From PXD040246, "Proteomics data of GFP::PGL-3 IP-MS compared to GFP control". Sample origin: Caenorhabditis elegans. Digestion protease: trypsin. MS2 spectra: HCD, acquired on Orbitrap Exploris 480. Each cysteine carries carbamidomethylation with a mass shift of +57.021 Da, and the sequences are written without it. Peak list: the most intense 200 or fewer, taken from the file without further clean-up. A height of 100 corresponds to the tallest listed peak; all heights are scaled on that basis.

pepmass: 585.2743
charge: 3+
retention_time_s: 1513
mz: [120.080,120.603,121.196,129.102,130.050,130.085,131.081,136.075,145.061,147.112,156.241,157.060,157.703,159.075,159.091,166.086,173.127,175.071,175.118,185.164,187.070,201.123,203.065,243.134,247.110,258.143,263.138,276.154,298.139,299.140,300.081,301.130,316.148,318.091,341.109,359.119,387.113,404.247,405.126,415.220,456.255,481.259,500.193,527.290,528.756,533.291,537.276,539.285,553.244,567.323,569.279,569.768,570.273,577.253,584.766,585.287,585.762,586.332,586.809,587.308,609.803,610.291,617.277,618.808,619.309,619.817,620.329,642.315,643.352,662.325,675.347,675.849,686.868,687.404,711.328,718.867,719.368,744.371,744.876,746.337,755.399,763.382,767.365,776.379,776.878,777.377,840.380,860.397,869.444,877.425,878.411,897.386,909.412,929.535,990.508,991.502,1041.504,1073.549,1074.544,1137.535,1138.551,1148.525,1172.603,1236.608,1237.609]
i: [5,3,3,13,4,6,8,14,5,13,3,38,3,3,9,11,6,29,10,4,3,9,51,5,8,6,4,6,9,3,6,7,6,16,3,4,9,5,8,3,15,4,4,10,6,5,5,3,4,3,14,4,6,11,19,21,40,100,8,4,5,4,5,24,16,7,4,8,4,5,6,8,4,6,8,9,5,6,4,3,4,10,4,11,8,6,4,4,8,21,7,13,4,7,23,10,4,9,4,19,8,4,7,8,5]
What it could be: {"SDDSIVM[+15.9949]LNTEEKEK": 0.99}
Molecular formula: C71H120N18O31S
Monoisotopic mass: 1752.8088 Da
Error: -4.4 ppm
Intensity explained: 49%
Bond coverage: 13 of 14
Taxon: Caenorhabditis elegans
Neutral mass: 1752.801 Da
Order taken from the database: S1-D2
Identified fragments: y1-18 129.102, y1-17 130.085, y1 147.112, internal SI-28 173.127, a2 175.071, internal SI 201.123, b2 203.065, internal VM[+15.9949] 247.110, y2-18 258.143, y2 276.154, internal DSI-18 298.139, internal DSI-18 isotope 299.140, b3-18 300.081, internal DSI 316.148, b3 318.091, b4-18 387.113, y3 404.247, b4 405.126, internal DSIV 415.220, b5-18 500.193, y4 533.291, y9-64^2+ 537.276, y9^2+ 569.279, y10-64^2+ 586.809, y10-64^2+ isotope 587.308, y10-18^2+ 609.803, y10-17^2+ 610.291, b6 617.277, y10^2+ 618.808, y10^2+ isotope 619.309, y11-64^2+ 643.352, y5 662.325, y11^2+ 675.347, y11^2+ isotope 675.849, y12-64^2+ 686.868, y12^2+ 718.867, y12^2+ isotope 719.368, y6 763.382, y13-18^2+ 767.365, y13^2+ 776.379, y13^2+ isotope 776.878, y13^2+ 2nd isotope 777.377, y7-17 860.397, y7 877.425, y8 990.508, y9-64 1073.549, y9-64 isotope 1074.544, y9 1137.535, y10-64 1172.603, y10 1236.608, y10 isotope 1237.609